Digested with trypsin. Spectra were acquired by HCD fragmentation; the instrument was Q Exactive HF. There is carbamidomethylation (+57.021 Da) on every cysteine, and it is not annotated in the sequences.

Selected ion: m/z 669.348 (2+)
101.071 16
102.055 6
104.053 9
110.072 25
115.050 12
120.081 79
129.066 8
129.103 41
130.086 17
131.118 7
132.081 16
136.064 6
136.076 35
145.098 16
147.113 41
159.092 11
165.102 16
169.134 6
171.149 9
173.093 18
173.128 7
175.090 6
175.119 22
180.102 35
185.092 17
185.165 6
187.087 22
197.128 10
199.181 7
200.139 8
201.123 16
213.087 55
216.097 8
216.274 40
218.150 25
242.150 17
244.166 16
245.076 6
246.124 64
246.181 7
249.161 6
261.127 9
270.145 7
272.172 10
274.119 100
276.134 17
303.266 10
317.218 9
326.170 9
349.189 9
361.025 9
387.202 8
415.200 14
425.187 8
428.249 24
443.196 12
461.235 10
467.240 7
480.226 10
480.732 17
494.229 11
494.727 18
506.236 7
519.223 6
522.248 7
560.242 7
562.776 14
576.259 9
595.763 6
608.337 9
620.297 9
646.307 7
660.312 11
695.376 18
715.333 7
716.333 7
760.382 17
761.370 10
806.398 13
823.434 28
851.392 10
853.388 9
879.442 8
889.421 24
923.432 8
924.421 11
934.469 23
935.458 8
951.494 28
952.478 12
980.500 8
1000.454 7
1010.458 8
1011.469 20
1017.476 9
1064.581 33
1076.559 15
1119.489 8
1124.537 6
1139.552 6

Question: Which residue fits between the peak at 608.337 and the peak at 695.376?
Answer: The difference is 87.039, which corresponds to serine (S), residue mass 87.032.

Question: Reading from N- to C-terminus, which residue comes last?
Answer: K, lysine.

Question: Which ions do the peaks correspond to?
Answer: 147.11 y1, 246.18 y2, 317.22 y3, 608.34 y5, 695.38 y6, 823.43 y7, 951.49 y8, 1064.58 y9, 274.12 b2, 387.20 b3, 129.10 y1-H2O, 130.09 y1-NH3, 428.25 y4-NH3, 806.40 y7-NH3, 934.47 y8-NH3, 467.24 y8-H2O^2, 246.12 a2, 101.07 imm Q, 136.08 imm Y, 159.09 imm W

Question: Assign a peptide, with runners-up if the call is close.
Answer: SWLQQSYQAVK
How sure: 99%
Looks chimeric with: TAFQEALDAAGDK/2 at m/z 668.82, with 173.09 b2, 461.24 y5, 576.26 y6, 760.38 y8, 889.42 y9